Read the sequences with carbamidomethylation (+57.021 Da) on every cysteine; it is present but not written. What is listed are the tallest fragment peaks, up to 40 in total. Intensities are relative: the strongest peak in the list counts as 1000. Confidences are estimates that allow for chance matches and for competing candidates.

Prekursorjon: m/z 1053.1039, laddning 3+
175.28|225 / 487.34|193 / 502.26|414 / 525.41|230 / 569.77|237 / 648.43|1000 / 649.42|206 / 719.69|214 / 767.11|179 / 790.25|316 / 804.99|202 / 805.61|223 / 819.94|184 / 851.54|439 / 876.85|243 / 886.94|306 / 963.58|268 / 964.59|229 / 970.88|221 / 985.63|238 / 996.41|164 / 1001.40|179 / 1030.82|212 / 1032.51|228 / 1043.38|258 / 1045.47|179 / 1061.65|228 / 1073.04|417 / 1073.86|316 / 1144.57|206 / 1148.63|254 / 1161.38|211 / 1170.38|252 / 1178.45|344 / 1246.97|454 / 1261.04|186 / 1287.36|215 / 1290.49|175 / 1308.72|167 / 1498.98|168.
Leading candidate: QREM(ox)LMEDVGSEEEQEEEDEAPFQEK - 30%; alternatively QREMLM(ox)EDVGSEEEQEEEDEAPFQEK - 25%
The site of the modification is ambiguous.
Annotation for the leading candidate:
175.28|225 [none] / 487.34|193 [none] / 502.26|414 [none] / 525.41|230 [b8++] / 569.77|237 [none] / 648.43|1000 [y5+] / 649.42|206 [y5+ iso1] / 719.69|214 [none] / 767.11|179 [b13-H2O++] / 790.25|316 [none] / 804.99|202 [none] / 805.61|223 [b6+] / 819.94|184 [none] / 851.54|439 [none] / 876.85|243 [none] / 886.94|306 [none] / 963.58|268 [y8+] / 964.59|229 [none] / 970.88|221 [none] / 985.63|238 [none] / 996.41|164 [none] / 1001.40|179 [none] / 1030.82|212 [none] / 1032.51|228 [b8-NH3+] / 1043.38|258 [none] / 1045.47|179 [none] / 1061.65|228 [none] / 1073.04|417 [none] / 1073.86|316 [none] / 1144.57|206 [none] / 1148.63|254 [b9+] / 1161.38|211 [none] / 1170.38|252 [none] / 1178.45|344 [none] / 1246.97|454 [none] / 1261.04|186 [none] / 1287.36|215 [none] / 1290.49|175 [none] / 1308.72|167 [none] / 1498.98|168 [none].

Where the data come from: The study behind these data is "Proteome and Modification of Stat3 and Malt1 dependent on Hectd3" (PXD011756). The sample originates from Homo sapiens. The study asks whether the E3 ubiquitin ligase Hectd3 polyubiquitinates Stat3 and Malt1, which drive pathogenic Th17 cells in a mouse model of multiple sclerosis. HEK293T cells were co-transfected with HA-ubiquitin and Flag-Stat3 or Flag-Malt1A, with or without Xpress-Hectd3. Flag immunoprecipitates were analysed by LC-MS/MS to map ubiquitinated lysines. The sample: strain: HEK293T; material: cells; treatment: Xpress-Hectd3 co-transfection; bait: Flag-Stat3 with HA-ubiquitin; extract: anti-Flag immunoprecipitation. The digest was prepared with trypsin. Which instrument and fragmentation? LTQ FT and HCD. Fragment tolerance: 0.5 m/z.